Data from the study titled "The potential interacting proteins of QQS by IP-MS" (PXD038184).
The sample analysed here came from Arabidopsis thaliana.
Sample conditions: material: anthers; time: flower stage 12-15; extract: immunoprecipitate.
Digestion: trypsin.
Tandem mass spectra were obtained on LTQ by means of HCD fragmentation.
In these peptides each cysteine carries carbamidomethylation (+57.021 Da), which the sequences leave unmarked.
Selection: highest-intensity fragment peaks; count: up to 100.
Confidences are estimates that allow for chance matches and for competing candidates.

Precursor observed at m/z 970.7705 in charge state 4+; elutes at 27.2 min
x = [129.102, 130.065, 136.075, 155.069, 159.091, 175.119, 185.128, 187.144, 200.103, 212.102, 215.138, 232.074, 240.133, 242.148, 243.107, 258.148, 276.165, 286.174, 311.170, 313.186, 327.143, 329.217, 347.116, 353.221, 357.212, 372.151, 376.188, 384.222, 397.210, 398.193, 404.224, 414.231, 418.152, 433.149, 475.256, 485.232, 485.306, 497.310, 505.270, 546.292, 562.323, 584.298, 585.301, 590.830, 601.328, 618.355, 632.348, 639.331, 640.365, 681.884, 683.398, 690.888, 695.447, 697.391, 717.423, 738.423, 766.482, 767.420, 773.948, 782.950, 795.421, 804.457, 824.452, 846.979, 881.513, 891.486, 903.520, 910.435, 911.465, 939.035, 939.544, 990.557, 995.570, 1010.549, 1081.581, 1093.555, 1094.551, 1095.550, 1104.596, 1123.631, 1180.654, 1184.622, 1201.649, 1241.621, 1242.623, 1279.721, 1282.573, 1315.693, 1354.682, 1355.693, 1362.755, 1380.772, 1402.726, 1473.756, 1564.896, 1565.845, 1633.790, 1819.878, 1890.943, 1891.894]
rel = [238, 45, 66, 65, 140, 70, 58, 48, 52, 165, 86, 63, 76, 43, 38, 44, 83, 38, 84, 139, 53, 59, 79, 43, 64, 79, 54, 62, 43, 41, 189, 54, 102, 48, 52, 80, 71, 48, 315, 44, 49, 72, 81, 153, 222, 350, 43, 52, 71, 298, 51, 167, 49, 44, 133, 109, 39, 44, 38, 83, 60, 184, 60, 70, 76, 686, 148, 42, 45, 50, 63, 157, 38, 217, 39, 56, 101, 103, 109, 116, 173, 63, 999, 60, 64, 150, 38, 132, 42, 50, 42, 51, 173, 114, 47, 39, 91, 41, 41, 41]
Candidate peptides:
#1 VSGLKPIADELGVTLAQLAIAWCASNPNVSSVITGATR	0.99
Chemical formula: C170H283N47O54S
Error: -0.9 ppm
Bonds covered: 31 of 37
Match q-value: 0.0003
Protein: Probable voltage-gated potassium channel subunit beta (KAB1, O23016)
Protein's organism: Arabidopsis thaliana
Order not shown by the fragments: V1-L4, P6-I7, L15-A16, G35-A36
Marked peaks: immonium W 159.091; y1 175.119; IA internal 185.128; TL-CO internal 187.144; AQ internal 200.103; NP internal 212.102; TL internal 215.138; CA internal 232.074; QL internal 242.148; y2 276.165; TLA internal 286.174; PNV internal 311.170; LAQ internal 313.186; a4 329.217; WC internal 347.116; b4 357.212; AQLA internal 384.222; PIAD internal 397.210; y4 404.224; TLAQ internal 414.231; AWC internal 418.152; CASN internal 433.149; PNVSS internal 485.232; b5 485.306; y5 505.270; b11++ 562.323; PNVSSV internal 584.298; b12++ 590.830; y12++ 601.328; y6 618.355; PIADEL internal 639.331; b13++ 640.365; b14-H2O++ 681.884; b14++ 690.888; b7 695.447; y7 717.423; b15-H2O++ 738.423; b8 766.482; b16-H2O++ 773.948; b16++ 782.950; y8 804.457; b17++ 846.979; b9 881.513; y9 891.486; b18++ 903.520; y17++ 910.435; b19++ 939.035; b19++ isotope 939.544; y10 990.557; b20++ 995.570; b10 1010.549; y21++ 1094.551; y11 1104.596; b11 1123.631; b12 1180.654; y12-NH3 1184.622; y12 1201.649; b13 1279.721; y13 1315.693; b14-H2O 1362.755; b14 1380.772; y14 1402.726; y15 1473.756; b16 1564.896; y16 1633.790; y17 1819.878